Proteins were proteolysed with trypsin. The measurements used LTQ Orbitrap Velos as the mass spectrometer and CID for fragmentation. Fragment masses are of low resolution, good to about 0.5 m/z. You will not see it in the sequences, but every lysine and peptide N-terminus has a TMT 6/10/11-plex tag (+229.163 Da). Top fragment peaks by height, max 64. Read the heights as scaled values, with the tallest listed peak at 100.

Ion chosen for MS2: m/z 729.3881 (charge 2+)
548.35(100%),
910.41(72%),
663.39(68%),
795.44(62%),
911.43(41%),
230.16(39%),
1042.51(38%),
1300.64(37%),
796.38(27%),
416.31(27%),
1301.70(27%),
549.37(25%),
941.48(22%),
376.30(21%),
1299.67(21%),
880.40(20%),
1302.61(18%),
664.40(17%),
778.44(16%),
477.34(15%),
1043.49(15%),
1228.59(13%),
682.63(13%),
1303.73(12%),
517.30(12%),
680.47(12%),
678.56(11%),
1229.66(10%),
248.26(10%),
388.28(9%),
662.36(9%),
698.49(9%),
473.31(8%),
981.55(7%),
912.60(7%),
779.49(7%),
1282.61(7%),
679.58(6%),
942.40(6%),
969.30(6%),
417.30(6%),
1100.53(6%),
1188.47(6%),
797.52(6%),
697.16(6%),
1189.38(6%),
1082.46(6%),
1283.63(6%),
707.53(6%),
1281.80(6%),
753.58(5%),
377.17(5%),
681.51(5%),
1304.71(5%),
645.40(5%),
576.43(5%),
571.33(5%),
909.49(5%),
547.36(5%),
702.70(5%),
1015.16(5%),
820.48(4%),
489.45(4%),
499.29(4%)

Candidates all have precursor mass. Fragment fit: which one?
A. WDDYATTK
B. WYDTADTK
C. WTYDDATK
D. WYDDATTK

Chosen: C (WTYDDATK). Number of matched b and y ions: 7 for A, 8 for B, 14 for C and 7 for D.

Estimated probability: 0.99
Explained peaks: y(1) 376.30 | y(1) isotope 377.17 | a(1) 388.28 | b(1) 416.31 | b(1) isotope 417.30 | y(2) 477.34 | a(2) 489.45 | b(2)-H2O 499.29 | b(2) 517.30 | y(3) 548.35 | y(3) isotope 549.37 | y(4)-H2O 645.40 | b(3)-H2O 662.36 | y(4) 663.39 | y(4) isotope 664.40 | b(3) 680.47 | b(3) isotope 681.51 | y(5) 778.44 | y(5) isotope 779.49 | b(4) 795.44 | b(4) isotope 796.38 | b(5) 910.41 | b(5) isotope 911.43 | y(6) 941.48 | y(6) isotope 942.40 | b(6) 981.55 | y(7) 1042.51 | y(7) isotope 1043.49 | b(7) 1082.46